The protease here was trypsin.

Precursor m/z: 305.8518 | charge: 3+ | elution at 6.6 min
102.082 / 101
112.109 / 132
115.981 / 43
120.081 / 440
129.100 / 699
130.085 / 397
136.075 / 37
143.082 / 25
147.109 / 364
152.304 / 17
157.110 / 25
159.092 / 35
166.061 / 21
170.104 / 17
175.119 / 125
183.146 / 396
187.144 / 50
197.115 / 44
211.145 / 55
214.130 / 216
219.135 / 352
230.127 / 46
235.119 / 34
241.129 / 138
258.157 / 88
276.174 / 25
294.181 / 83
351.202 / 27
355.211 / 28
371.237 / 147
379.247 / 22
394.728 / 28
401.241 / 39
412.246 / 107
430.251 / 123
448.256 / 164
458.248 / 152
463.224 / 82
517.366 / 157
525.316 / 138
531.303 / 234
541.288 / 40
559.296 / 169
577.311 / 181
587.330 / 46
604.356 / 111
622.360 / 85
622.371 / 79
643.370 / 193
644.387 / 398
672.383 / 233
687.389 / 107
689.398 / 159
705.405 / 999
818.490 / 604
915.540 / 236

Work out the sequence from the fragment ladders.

Since the precursor at m/z 305.8518 has charge 3+, its neutral mass is 914.534 Da.

The y-ion series, read from the C-terminus, with a start of 19.018 (water plus a proton):
y2 294.181: +275.163 = tentatively F + K, order unknown
y3 351.202: +57.021 = G
y4 448.256: +97.054 = P
y5 604.356: +156.100 = R
y6 705.405: +101.049 = T
y7 818.490: +113.085 = L/I
From: last y ion; to: whole peptide (MH+); difference: 97.05 = P

b ions: N-terminus first, starting mass one proton (1.007):
b2 211.145: +210.138 = tentatively L/I + P, order unknown
b 622.371: +411.226 = an unread stretch
Remaining mass between the last b ion and MH+ - H2O: 275.16 = tentatively F + K, order unknown

Reading, N- to C-terminus: PLTRPG[gap 275.163] (unresolved stretches are given as masses). I and L are not distinguished.

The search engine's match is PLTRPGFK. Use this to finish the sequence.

FK accounts for the 275.163 gap (calc. 275.163).
Calculated mass 914.534 Da; observed 914.534 Da.

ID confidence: 99%
Ions assigned:
immonium F 120.08
y1-NH3 130.09
a2 183.15
b2 211.15
y2-H2O 276.17
y2 294.18
y3 351.20
int. TRP 355.21
y7-NH3^2 401.24
y4 448.26
y5-NH3 587.33
y5 604.36
b6 622.37
y6-H2O 687.39
y6 705.41
y7 818.49
parent 915.54